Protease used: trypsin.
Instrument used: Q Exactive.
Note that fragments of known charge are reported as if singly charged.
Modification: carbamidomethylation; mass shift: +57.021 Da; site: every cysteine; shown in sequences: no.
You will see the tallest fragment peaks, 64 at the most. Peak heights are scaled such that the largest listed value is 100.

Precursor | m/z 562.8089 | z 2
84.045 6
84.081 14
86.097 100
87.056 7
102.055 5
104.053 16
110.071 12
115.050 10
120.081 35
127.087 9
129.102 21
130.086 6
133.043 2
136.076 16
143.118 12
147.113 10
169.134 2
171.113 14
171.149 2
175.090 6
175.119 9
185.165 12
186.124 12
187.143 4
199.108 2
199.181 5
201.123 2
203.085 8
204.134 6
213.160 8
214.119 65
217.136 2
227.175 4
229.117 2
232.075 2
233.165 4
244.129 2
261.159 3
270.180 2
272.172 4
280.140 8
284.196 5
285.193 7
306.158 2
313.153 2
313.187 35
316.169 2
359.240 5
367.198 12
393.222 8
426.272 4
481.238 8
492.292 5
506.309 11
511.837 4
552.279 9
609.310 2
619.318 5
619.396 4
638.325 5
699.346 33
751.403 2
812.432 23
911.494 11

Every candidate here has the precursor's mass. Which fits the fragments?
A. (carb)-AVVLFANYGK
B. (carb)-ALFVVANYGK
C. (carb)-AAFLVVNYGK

A, that is, (carb)-AVVLFANYGK. b and y ions matched to peaks: 12 for A, 6 for B and 5 for C.

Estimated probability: 90%
Peaks accounted for:
84.081: imm(K-NH3)
86.097: imm(L/I)
87.056: a1+
115.050: b1+
120.081: imm(F)
129.102: y1-H2O+
130.086: y1-NH3+
136.076: imm(Y)
147.113: y1+
185.165: VL-CO internal
186.124: a2+
204.134: y2+
213.160: VL internal
214.119: b2+
233.165: LF-CO internal
261.159: LF internal
285.193: a3+
313.187: b3+
367.198: y3+
426.272: b4+
481.238: y4+
552.279: y5+
699.346: y6+
812.432: y7+
911.494: y8+